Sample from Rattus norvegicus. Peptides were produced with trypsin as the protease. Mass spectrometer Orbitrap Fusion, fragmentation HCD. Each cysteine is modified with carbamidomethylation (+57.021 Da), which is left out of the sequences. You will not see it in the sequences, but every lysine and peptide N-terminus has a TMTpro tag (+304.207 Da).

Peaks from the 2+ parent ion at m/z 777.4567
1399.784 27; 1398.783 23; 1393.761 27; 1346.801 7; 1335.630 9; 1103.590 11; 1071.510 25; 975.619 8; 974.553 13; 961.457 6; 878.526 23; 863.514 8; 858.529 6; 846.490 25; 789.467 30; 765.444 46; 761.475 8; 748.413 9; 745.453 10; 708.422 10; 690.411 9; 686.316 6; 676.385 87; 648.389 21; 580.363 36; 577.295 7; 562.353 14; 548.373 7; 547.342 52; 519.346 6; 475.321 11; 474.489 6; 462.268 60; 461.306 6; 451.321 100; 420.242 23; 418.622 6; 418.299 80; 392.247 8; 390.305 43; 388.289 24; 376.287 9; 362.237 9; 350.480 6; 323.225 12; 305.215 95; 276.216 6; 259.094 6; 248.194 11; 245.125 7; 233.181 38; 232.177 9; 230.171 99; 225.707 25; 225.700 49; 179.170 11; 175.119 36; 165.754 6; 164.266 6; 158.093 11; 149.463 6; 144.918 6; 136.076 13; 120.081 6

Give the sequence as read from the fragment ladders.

The precursor has m/z 777.4567 and charge 2+, which gives a neutral mass of 1552.899 Da.

y series, read from the C-terminus, starting from water plus a proton (19.018):
y1 451.321: +432.303 = K(+304.21)
y2 580.363: +129.042 = E
y3 708.422: +128.059 = Q
y4 765.444: +57.022 = G
y5 878.526: +113.082 = L/I
Last y ion to MH+: 675.38 = unidentified residues

b ions, from the N-terminus, starting at a proton (1.007):
b1 418.299: +417.292 = L/I with the terminal +304.21
b2 547.342: +129.043 = E
b3 676.385: +129.043 = E
b4 789.467: +113.082 = L/I
b5 846.490: +57.023 = G
b6 974.553: +128.063 = Q
b7 1103.590: +129.037 = E
Between the last b ion and the whole peptide (MH+ - H2O): 432.31 = K(+304.21)

The matched peptide reads LEELGQEK and has a calculated mass of 1552.896 Da. Telling L from I takes more than these masses.

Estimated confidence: secure, 99%
Peak identities: 451.32 (y1), 580.36 (y2), 708.42 (y3), 765.44 (y4), 878.53 (y5), 418.30 (b1), 547.34 (b2), 676.39 (b3), 789.47 (b4), 846.49 (b5), 974.55 (b6), 1103.59 (b7), 562.35 (y2-H2O), 690.41 (y3-H2O), 748.41 (y4-NH3), 390.31 (a1), 519.35 (a2), 648.39 (a3), 761.48 (a4), 259.09 (int. EE), 305.22 (whole tag)